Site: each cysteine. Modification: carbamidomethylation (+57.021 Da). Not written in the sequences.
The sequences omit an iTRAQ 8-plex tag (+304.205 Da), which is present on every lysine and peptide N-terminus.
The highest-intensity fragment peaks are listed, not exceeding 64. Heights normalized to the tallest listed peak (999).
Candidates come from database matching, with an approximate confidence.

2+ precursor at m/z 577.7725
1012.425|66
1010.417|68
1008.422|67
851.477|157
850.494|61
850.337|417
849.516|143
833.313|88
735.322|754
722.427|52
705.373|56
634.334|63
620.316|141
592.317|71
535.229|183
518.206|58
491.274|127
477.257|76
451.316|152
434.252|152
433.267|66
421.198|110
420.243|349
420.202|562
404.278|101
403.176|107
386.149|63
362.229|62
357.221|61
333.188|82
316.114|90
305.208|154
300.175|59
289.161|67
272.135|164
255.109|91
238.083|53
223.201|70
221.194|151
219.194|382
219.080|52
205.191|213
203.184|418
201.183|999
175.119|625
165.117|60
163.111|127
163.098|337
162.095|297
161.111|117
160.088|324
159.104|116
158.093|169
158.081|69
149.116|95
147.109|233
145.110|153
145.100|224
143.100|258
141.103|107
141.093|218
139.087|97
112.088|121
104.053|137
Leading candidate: DAEDMNR
Posterior probability: 0.99
Modifications: only the fixed ones
Calculated monoisotopic mass: 1153.5340 Da
Matched intensity: 33%
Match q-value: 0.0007
From protein: Laminin subunit alpha-4 (LAMA4, Q16363)
Species: Homo sapiens
Residues whose order the peaks leave open: none
Peak labels: 175.119 y1 | 289.161 y2 | 420.202 y3 | 535.229 y4 | 735.322 y6 | 420.243 b1 | 491.274 b2 | 620.316 b3 | 158.093 y1-NH3 | 272.135 y2-NH3 | 403.176 y3-NH3 | 518.206 y4-NH3 | 592.317 a3 | 316.114 AED internal | 104.053 imm. M | 112.088 imm. R-NH3

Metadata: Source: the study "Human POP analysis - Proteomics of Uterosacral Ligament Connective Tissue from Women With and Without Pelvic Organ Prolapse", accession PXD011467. Sample from Homo sapiens. The enzyme used for digestion was trypsin. The peptides were measured on Q Exactive.